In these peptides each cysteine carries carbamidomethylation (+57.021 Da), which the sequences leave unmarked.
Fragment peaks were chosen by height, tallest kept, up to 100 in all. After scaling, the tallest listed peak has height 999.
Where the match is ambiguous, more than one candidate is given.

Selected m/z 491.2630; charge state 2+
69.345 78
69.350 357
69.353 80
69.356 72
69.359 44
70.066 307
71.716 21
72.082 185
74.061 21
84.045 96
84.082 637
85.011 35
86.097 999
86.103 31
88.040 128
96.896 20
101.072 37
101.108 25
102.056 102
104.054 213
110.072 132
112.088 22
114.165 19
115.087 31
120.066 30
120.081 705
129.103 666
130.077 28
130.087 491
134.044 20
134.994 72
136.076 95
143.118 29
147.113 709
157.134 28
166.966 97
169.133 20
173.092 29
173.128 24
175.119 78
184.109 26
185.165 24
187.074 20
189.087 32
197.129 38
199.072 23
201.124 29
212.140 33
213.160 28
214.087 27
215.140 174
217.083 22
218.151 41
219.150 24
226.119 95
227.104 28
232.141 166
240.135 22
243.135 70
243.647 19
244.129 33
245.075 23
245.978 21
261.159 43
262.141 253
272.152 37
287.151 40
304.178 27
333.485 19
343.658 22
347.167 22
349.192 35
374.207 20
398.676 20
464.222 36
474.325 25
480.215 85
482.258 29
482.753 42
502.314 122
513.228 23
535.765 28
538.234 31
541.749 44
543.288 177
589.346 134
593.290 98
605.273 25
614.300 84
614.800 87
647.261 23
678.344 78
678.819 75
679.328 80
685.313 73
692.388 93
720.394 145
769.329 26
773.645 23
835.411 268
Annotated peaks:
147.11: y1
120.08: immonium F
129.10: y1-18
84.08: immonium K-17
130.09: y1-17
835.41: b7
262.14: y2
104.05: immonium M
72.08: immonium V
720.39: b6
589.35: b5
88.04: immonium D
502.31: b4
480.22: y4
678.34: y6
482.75: precursor-17(2+)
287.15: b2-17
244.13: y2-18
482.26: precursor-18(2+)
304.18: b2
101.11: immonium K
112.09: immonium R-17
Call: FRVVSMDK
Estimated probability: 98%
Chemical formula: C43H72N12O12S
Monoisotopic mass: 980.5113 Da
Precursor mass error: +0.1 ppm
Share of listed intensity explained: 49%
Bond coverage: 5 of 7
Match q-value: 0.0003
Measured neutral mass: 980.511 Da

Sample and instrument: Sample origin: Mus musculus. Digestion of the proteins employed trypsin. The mass spectrometer used was Q Exactive, with HCD as the fragmentation method.